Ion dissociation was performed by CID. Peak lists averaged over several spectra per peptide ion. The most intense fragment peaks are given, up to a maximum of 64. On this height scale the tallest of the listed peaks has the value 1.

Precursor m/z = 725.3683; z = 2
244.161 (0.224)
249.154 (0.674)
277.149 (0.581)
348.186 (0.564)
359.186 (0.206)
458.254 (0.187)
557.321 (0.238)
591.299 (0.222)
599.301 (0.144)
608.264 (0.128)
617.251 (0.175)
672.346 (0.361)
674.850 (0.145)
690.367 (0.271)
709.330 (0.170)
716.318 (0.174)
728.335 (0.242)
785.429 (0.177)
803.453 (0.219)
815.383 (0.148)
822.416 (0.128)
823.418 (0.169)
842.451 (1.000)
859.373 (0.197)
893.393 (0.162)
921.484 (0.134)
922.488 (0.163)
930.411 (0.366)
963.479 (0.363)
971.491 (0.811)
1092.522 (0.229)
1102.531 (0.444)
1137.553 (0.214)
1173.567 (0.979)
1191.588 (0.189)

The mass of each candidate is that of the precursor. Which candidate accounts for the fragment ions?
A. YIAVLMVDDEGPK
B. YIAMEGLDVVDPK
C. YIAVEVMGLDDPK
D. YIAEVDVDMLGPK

B. Matched ions (b and y): 5 for A, 14 for B, 6 for C and 5 for D.

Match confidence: firm, 99%
Interpreted peaks:
244.161 → y2
249.154 → a2
277.149 → b2
348.186 → b3
359.186 → y3
458.254 → y4
557.321 → y5
608.264 → b5
672.346 → y6
785.429 → y7
842.451 → y8
893.393 → b8
971.491 → y9
1102.531 → y10
1173.567 → y11